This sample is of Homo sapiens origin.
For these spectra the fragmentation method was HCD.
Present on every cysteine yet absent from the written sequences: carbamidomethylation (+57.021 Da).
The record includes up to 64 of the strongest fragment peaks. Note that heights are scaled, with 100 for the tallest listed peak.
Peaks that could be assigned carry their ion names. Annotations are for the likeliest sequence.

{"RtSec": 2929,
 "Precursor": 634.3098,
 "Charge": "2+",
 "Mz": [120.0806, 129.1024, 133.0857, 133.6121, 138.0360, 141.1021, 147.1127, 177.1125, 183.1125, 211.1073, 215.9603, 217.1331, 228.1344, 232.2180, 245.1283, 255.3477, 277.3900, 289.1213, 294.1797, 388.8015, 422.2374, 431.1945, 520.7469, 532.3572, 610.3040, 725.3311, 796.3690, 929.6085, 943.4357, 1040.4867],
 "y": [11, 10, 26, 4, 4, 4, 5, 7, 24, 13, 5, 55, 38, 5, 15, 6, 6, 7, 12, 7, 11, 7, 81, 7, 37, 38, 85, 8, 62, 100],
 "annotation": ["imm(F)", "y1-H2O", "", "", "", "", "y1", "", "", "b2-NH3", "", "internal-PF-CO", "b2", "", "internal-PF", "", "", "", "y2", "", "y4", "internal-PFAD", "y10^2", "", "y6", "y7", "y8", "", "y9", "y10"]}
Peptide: INPFADGMGAFK (0.99)
Modifications: none
Monoisotopic mass: 1266.6067 Da
Precursor mass error: -1.3 ppm
Source protein: Zinc finger protein ZIC 1 (ZIC1, Q15915)
Residues: 37-48
Neutral mass: 1266.605 Da